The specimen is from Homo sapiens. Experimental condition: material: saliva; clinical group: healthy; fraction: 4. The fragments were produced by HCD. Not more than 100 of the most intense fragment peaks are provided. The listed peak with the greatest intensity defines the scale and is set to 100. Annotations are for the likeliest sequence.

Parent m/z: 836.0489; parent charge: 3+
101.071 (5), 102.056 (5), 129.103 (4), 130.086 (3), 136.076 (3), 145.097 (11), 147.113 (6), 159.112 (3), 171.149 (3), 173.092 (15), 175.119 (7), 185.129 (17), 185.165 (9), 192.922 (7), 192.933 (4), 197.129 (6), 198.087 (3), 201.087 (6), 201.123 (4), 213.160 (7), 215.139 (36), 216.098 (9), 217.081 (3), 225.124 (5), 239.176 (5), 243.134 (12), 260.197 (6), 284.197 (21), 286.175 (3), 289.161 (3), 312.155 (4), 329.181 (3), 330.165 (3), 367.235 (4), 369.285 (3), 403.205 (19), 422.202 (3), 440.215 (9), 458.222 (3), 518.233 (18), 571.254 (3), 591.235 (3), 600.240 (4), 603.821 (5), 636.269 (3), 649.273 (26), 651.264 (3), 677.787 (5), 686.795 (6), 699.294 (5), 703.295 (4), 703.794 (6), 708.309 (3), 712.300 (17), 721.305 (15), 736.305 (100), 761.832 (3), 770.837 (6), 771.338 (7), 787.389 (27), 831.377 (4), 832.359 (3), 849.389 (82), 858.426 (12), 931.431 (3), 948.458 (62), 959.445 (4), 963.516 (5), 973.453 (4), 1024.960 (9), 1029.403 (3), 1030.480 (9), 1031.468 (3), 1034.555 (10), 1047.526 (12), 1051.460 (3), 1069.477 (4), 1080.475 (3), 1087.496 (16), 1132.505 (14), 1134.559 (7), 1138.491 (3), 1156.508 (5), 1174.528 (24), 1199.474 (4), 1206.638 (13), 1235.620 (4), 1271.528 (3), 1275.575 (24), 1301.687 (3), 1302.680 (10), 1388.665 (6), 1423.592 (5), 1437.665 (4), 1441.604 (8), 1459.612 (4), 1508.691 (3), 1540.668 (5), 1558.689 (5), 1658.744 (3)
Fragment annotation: imm. Q = 101.071, a1 = 102.056, y1 = 175.119, internal VL-CO = 185.165, internal SQ-H2O = 198.087, internal LS = 201.123, internal VL = 213.160, a2 = 215.139, internal SQ = 216.098, internal DT = 217.081, b2-H2O = 225.124, b2 = 243.134, internal SVV = 286.175, y2 = 289.161, b3-H2O = 312.155, internal LSQ = 329.181, b3 = 330.165, y3 = 403.205, b4-H2O = 440.215, b4 = 458.222, y4 = 518.233, b5-H2O = 571.254, y5 = 649.273, y6 = 736.305, b14-NH3++ = 771.338, y7-H2O = 831.377, y7-NH3 = 832.359, y7 = 849.389, y8-NH3 = 931.431, y8 = 948.458, y17++ = 959.445, y9 = 1047.526, y10 = 1134.559, y13 = 1437.665, b14 = 1558.689
Proposed peptide: ELSQMQ(+0.98)THISDTSVVLSMDNNR
Confidence: 90%
PTMs: deamidation on Q6; Chemical formula: C101H168N30O40S2; Error: -9.0 ppm; Explained intensity: 51%; Measured neutral mass: 2505.125 Da; Residues whose order the peaks leave open: E1-L2, Q6-I9, S10-T12